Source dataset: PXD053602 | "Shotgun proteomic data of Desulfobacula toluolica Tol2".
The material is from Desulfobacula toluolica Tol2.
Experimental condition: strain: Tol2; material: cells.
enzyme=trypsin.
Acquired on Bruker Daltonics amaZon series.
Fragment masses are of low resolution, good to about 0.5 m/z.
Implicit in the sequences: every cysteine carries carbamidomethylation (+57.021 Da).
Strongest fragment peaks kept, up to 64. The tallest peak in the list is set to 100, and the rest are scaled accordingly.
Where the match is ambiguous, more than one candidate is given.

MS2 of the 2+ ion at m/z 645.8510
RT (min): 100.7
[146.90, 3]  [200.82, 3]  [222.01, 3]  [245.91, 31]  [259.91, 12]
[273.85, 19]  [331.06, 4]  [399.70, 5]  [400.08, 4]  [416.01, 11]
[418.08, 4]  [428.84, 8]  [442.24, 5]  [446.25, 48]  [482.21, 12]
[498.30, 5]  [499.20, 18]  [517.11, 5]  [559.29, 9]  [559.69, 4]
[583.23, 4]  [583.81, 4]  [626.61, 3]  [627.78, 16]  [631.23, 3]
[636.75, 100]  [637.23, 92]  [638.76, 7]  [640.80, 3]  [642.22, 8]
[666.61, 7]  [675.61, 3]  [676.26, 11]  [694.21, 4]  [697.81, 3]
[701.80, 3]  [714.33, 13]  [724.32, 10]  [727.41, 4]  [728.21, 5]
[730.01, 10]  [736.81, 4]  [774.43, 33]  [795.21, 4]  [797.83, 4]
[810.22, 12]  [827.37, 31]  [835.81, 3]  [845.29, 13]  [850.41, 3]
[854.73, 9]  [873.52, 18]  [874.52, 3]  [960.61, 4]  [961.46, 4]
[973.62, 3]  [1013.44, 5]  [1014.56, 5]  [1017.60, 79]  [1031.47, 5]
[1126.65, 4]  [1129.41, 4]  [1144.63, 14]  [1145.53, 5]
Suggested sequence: CLGSVNTIWIK
Estimated probability: 99%
PTMs: only the fixed ones; Mass error: +5.6 ppm; Bond coverage: 9 of 10; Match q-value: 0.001; Source protein: QmoB: predicted quinone interacting membrane bound oxidoreductase, subunit B (qmoB, K0NFV0); Residues: 680-690; Species: Desulfobacula toluolica; Measured neutral mass: 1289.687 Da
What each peak is:
* 245.91 = a2
* 331.06 = b3
* 400.08 = b4-H2O
* 418.08 = b4
* 446.25 = y3
* 499.20 = b5-H2O
* 517.11 = b5
* 559.29 = y4
* 631.23 = b6
* 636.75 = precursor-H2O++
* 714.33 = b7-H2O
* 774.43 = y6
* 827.37 = b8-H2O
* 845.29 = b8
* 873.52 = y7
* 874.52 = y7 M+1
* 960.61 = y8
* 1013.44 = b9-H2O
* 1017.60 = y9
* 1031.47 = b9
* 1126.65 = b10-H2O
* 1144.63 = b10
* 1145.53 = b10 M+1